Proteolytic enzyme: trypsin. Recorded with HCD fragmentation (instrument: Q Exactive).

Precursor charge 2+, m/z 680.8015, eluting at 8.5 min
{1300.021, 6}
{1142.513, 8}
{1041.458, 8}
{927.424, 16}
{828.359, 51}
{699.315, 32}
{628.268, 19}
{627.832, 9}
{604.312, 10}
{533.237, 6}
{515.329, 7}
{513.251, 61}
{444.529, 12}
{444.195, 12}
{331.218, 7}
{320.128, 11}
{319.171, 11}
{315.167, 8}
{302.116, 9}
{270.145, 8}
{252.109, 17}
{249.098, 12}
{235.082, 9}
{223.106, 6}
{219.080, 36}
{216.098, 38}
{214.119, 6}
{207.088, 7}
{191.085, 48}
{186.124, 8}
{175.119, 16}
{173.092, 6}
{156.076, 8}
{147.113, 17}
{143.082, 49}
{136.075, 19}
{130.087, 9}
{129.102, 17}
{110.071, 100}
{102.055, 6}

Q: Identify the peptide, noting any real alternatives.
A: SMTNVEADGHSGR, probability 0.99

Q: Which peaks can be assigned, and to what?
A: 110.07 is imm. H; 513.25 is y5+; 828.36 is y8+; 191.09 is a2+; 216.10 is int TN; 219.08 is b2+; 699.32 is y7+; 927.42 is y9+; 175.12 is y1+; 320.13 is b3+; 319.17 is y3+; 302.12 is b3-H2O+; 315.17 is int TNV; 1142.51 is y11+; 186.12 is int NV-CO; 1041.46 is y10+; 533.24 is b5+; 214.12 is int NV; 102.06 is imm. E

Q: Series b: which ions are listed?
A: b2, b3 and b5.

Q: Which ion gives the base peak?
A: The ion observed at m/z 110.071 is imm. H. It represents the immonium ion of histidine.

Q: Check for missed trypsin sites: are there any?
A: None were missed.

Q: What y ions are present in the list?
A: y1, y3, y5, y7, y8, y9, y10 and y11.